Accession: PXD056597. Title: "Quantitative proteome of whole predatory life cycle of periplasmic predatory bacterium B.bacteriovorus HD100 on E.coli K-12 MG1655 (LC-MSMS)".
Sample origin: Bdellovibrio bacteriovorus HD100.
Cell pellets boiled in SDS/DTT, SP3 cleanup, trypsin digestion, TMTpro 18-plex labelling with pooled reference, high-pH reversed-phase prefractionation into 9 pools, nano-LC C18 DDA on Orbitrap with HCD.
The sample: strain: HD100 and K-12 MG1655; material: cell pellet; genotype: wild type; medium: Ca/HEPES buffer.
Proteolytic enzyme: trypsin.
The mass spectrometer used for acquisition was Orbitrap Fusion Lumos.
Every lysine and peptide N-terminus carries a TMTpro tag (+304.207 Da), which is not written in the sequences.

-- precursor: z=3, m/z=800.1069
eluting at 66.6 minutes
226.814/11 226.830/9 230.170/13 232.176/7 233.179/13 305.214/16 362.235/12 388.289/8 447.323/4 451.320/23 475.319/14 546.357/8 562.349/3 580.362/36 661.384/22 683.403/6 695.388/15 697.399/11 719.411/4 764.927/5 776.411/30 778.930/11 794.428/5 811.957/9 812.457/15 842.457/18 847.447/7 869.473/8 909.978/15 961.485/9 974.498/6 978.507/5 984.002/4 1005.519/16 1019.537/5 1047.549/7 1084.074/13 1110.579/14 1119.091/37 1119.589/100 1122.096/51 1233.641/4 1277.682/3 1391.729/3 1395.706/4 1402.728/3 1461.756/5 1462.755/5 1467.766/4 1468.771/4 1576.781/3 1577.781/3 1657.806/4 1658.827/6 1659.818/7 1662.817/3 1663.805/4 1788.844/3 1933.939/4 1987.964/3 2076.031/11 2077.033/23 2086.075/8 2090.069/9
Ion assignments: y2+ 580.362; b5+ 776.411; y1+ 451.320; b4+ 661.384; y4+ 842.457; tag ion 305.214; y5+ 1005.519; b11++ 909.978; y8++ 13C 812.457; y3+ 695.388; b2+ 475.319; b1+ 362.235; b9++ 778.930; b8++ 697.399; y8++ 811.957; b7+ 961.485; y9++ 869.473; b3+ 546.357; b6+ 847.447; b12++ 974.498; parent-NH3+++ 794.428; a2+ 447.323; y6++ 719.411; y2-H2O+ 562.349
Possible peptides:
#1 GLADDANKYFDEK (prob. 0.99)
Calculated mass: 2397.2998 Da; Matched intensity: 42%; Bond coverage: 12 of 12; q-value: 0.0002; Protein: Methionine--tRNA ligase (metG, Q6MMA3); Location: 444-456; Protein's organism: Bdellovibrio bacteriovorus